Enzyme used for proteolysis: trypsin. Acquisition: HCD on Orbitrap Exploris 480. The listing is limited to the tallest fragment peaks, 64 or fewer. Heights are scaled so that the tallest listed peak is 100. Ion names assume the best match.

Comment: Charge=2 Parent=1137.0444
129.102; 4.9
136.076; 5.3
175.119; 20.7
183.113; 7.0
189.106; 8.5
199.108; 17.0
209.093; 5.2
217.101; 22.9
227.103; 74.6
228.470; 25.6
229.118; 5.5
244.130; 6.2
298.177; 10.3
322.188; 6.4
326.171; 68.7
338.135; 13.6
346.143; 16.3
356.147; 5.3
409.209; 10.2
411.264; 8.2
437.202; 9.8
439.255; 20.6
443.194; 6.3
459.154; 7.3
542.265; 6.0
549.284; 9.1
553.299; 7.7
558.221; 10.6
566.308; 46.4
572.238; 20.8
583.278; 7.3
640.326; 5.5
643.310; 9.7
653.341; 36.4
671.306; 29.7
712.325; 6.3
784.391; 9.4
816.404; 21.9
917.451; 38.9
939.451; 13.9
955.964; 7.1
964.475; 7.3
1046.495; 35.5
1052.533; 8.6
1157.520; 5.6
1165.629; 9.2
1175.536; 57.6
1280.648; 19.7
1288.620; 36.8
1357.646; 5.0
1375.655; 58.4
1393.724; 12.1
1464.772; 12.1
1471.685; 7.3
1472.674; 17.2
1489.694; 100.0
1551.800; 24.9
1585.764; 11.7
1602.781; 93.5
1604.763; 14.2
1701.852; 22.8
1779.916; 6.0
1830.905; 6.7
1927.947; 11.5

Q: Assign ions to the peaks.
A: 175.119 y1, 322.188 y2, 566.308 y4, 653.341 y5, 816.404 y6, 917.451 y7, 1046.495 y8, 1175.536 y9, 1288.620 y10, 1375.655 y11, 1489.694 y12, 1602.781 y13, 1701.852 y14, 1830.905 y15, 1927.947 y16, 964.475 y16²⁺, 217.101 b2, 346.143 b3, 443.194 b4, 572.238 b5, 671.306 b6, 784.391 b7, 549.284 y4-NH3, 1157.520 y9-H2O, 1357.646 y11-H2O, 1471.685 y12-H2O, 1472.674 y12-NH3, 1585.764 y13-NH3, 955.964 y16-NH3²⁺, 189.106 a2, 643.310 a6, 199.108 internal EP-CO, 209.093 internal EP-H2O, 227.103 internal EP, 229.118 internal EV, 326.171 internal PEV, 338.135 internal EPE-H2O, 356.147 internal EPE, 439.255 internal PEVL, 459.154 internal CEPE, 553.299 internal PEVLN, 640.326 internal PEVLNS, 136.076 immonium Y

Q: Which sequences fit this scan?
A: LCEPEVLNSLEETYSPFFR - 0.99

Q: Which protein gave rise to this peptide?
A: Zinc finger CCCH domain-containing protein 14 (ZC3H14, Q6PJT7), residues 260 to 278.

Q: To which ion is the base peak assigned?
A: The signal at m/z 1489.694 corresponds to y12, namely the last 12 residues (NSLEETYSPFFR), charge 1+.

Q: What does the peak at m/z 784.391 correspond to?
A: mz=784.391; ion=b7; description=the first 7 residues (LCEPEVL), charge 1+